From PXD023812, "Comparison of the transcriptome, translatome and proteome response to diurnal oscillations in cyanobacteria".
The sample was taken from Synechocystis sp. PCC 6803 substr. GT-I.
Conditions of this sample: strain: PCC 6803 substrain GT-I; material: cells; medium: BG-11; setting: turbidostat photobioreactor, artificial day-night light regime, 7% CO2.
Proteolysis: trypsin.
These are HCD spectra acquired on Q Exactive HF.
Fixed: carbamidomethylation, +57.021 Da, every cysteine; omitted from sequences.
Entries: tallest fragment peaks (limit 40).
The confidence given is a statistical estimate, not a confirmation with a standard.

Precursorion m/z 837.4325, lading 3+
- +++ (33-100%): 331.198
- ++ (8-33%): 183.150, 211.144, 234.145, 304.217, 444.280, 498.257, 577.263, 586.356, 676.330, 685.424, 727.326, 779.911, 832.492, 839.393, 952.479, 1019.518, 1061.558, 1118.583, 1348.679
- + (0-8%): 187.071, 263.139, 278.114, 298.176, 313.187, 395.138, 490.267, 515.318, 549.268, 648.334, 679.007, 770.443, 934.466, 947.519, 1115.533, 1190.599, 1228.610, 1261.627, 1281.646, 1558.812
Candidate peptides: {"GEYGGLVYLPISAENDFVAAIPSK": "confident"}
Chemical formula: C116H176N26O36 | Calculated monoisotopic mass: 2509.2741 Da | Mass error: +0.6 ppm | Share of listed intensity explained: 81% | Bonds covered: 16 of 23 | Protein's organism: Synechocystis sp. | Neutral mass: 2509.276 Da | Order not fixed by the main ion series: G1-E2, Y3-L6, P10-I11, S12-A13, S23-K24
Peak identities:
183.150  int. LP-CO
187.071  b2
211.144  int. LP
234.145  y2
263.139  int. VY
278.114  int. YGG
298.176  int. PIS
313.187  y3-H2O
331.198  y3
444.280  y4
498.257  int. PISAE
515.318  y5
549.268  a6
577.263  b6
586.356  y6
648.334  a7
676.330  b7
685.424  y7
779.911  y15²⁺
832.492  y8
839.393  b8
934.466  b9-H2O
947.519  y9
952.479  b9
1061.558  y10
1190.599  y11
1348.679  y13
1558.812  y15
Likely also present: SFCYVSDLVEGLMR/2 at m/z 838.39, with b3 395.138, y9 1019.518, y10 1118.583, y11 1281.646